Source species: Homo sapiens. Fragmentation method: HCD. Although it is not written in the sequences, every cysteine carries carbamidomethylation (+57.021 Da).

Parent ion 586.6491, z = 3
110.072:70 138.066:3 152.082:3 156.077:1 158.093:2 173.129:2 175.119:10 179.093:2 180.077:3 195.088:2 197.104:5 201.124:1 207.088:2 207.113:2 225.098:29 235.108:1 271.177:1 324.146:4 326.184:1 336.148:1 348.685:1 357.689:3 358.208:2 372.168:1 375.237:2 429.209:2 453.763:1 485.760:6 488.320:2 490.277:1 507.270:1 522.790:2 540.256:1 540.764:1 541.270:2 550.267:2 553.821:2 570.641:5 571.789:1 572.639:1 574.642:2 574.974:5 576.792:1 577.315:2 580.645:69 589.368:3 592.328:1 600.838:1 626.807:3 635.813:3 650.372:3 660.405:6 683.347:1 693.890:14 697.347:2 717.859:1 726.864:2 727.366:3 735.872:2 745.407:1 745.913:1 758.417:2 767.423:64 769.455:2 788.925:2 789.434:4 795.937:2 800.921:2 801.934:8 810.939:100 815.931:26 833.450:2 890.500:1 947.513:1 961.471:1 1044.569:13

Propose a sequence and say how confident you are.
HSFSVRPGTEATISIR (confidence 0.99)

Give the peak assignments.
110.072 (immonium H), 158.093 (y1-NH3), 173.129 (internal-IS-CO), 175.119 (y1), 197.104 (a2), 201.124 (internal-IS), 207.088 (b2-H2O), 207.113 (internal-SF-CO), 225.098 (b2), 235.108 (internal-SF), 271.177 (y2-NH3), 348.685 (b6-H2O²⁺), 357.689 (b6²⁺), 358.208 (y3-NH3), 372.168 (b3), 375.237 (y3), 488.320 (y4), 490.277 (internal-FSVR), 522.790 (y10²⁺), 540.256 (b5-H2O), 540.764 (b10-H2O²⁺), 541.270 (b10-H2O²⁺ isotope), 580.645 (precursor-H2O³⁺), 589.368 (y5), 592.328 (y11-NH3²⁺), 600.838 (y11²⁺), 626.807 (b12-H2O²⁺), 635.813 (b12²⁺), 650.372 (y12²⁺), 660.405 (y6), 683.347 (b13-H2O²⁺), 693.890 (y13²⁺), 697.347 (b6-NH3), 726.864 (b14-H2O²⁺), 727.366 (b14-H2O²⁺ isotope), 735.872 (b14²⁺), 758.417 (y14-H2O²⁺), 767.423 (y14²⁺), 801.934 (y15-H2O²⁺), 810.939 (y15²⁺), 890.500 (y8), 947.513 (y9), 1044.569 (y10)

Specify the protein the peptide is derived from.
Epithelial sodium channel subunit delta (SCNN1D, P51172), residues 505 to 520.

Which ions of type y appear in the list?
y1, y3, y4, y5, y6, y8, y9, y10, y11, y12, y13, y14 and y15.